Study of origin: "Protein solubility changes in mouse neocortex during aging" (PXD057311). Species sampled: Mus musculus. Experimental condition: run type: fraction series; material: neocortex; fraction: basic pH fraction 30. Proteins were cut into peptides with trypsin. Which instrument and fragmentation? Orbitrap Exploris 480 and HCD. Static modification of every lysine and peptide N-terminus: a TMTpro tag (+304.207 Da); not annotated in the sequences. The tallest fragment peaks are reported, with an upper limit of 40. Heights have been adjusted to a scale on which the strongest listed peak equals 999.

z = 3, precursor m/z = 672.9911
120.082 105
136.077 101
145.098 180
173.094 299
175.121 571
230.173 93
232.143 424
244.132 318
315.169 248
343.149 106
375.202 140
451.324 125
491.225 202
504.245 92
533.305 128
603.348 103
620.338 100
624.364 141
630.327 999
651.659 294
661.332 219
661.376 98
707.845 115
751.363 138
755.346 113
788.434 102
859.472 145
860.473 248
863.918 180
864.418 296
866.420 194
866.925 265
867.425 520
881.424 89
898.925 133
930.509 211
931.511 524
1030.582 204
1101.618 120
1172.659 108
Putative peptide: M[Oxidation]SQVM[Oxidation]REWEEAER (very likely, 90%)
Formula: C77[13C]7H134N22[15N]2O29S2; Intensity explained: 9%; Cleavages seen: 3 of 12; Species: Mus musculus; Observed mass: 2015.951 Da; Order not shown by the fragments: M1-E9, A11-E12
Ions assigned: 175.121 (y1); 375.202 (y3); 504.245 (y4)